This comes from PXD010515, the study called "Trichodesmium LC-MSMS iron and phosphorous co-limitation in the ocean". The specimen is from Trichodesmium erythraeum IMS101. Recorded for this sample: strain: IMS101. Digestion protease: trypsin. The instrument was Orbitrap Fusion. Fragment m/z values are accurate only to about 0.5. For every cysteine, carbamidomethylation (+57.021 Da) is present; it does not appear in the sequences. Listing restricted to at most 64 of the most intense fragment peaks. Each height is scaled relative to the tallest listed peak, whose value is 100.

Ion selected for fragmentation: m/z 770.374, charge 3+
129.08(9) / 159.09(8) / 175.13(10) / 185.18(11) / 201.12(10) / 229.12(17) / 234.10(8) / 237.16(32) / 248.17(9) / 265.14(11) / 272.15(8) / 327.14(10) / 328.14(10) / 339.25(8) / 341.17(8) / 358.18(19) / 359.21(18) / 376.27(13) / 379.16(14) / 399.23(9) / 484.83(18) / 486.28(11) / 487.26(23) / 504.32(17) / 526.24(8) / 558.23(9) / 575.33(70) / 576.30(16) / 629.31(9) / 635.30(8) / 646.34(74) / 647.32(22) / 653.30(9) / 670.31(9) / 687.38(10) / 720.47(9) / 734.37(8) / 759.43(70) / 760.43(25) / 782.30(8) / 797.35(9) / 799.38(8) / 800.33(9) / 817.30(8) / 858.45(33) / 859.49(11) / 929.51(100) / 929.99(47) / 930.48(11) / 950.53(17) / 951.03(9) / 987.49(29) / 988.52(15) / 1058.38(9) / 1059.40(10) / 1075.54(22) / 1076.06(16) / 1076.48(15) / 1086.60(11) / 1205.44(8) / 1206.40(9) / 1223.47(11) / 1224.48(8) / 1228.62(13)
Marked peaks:
  646.34 y6
  759.43 y7
  575.33 y5
  858.45 y8
  237.16 a2
  987.49 y9
  760.43 y7 iso1
  487.26 y4-NH3
  647.32 y6 iso1
  358.18 y3-H2O
  504.32 y4
  576.30 y5 iso1
  988.52 y9 iso1
  379.16 b3
  376.27 y3
  859.49 y8 iso1
  1086.60 y10
  265.14 b2
  486.28 y4-H2O
  1223.47 b11
  129.08 y1-H2O
  800.33 b7-NH3
  248.17 y2
  629.31 y6-NH3
  670.31 b6
  1058.38 b10-H2O
  817.30 b7
  1224.48 b11 iso1
  799.38 b7-H2O
  526.24 b4
Leading candidate: TYNFSGFSDGFVEVLAAQQTK, confident, 99%
Modifications: none
Formula: C105H153N25O34
Monoisotopic mass: 2308.1012 Da
Explained intensity: 55%
Protein match: Glucose-1-phosphate adenylyltransferase (Tery_4395, Q10WJ1)
Position in protein: 71-91
Stretches of unproven order: T1-Y2, S5-G6, S8-F11, T20-K21